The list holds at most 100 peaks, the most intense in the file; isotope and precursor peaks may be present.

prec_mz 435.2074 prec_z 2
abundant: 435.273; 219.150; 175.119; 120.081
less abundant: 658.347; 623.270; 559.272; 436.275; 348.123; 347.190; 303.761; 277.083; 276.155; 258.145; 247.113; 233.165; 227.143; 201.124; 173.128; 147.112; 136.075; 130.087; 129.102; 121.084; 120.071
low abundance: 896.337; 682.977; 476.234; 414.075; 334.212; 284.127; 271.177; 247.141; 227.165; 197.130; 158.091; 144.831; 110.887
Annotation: 120.081 [immonium F], 219.150 [a2], 559.272 [y5-CH4SO], 129.102 [y1-H2O], 347.190 [y3], 147.112 [y1], 121.084 [immonium F isotope], 623.270 [y5], 277.083 [int(M(ox)E)], 247.113 [int(VM(ox))], 130.087 [y1-NH3], 276.155 [y2], 258.145 [y2-H2O], 348.123 [int(M(ox)EA)], 476.234 [y4], 247.141 [b2]
Proposed sequence: FVM(ox)EAEK
Assignment confidence: secure
Mods: oxidation on M3; Precursor mass error: +0.2 ppm; From protein: Larval serum protein 1 alpha chain (Lsp1alpha, P11995); Taxon: Drosophila melanogaster

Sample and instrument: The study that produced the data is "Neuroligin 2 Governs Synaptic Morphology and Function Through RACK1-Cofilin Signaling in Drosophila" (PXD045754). The biological material was derived from Drosophila melanogaster. The sample: extract: affinity pull-down. Cleavage enzyme: trypsin. Spectra were acquired by HCD fragmentation; the instrument was Q Exactive.